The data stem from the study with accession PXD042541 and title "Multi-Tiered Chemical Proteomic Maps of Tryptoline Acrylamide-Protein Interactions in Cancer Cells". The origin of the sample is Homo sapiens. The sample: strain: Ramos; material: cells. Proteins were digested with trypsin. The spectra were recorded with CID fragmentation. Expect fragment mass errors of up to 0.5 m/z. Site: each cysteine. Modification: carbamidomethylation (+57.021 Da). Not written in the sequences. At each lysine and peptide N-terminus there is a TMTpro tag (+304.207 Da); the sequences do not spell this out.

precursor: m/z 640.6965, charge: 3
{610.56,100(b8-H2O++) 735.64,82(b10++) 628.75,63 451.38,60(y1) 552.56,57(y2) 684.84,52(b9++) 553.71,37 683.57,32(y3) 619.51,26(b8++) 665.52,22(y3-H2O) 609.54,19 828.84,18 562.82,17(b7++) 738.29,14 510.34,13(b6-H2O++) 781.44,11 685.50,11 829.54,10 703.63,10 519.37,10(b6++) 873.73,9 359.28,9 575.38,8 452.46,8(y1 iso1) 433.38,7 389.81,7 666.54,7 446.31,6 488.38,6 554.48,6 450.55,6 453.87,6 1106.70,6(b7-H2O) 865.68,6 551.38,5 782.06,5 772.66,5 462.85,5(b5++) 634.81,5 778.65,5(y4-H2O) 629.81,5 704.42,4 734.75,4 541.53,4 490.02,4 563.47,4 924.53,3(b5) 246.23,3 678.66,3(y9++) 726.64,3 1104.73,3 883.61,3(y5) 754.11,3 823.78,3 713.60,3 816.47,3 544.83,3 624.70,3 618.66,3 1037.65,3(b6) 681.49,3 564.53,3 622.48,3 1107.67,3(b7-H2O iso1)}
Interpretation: YPEETLSLMTK 0.99
Formula: C74[13C]14H144N14[15N]4O26S
Mass error: +5.5 ppm
Share of listed intensity explained: 59%
Protein: DNA-dependent protein kinase catalytic subunit (PRKDC, P78527)
Protein positions: 3475-3485
Neutral mass: 1919.068 Da
Order taken from the database: Y1-P2, E3-T5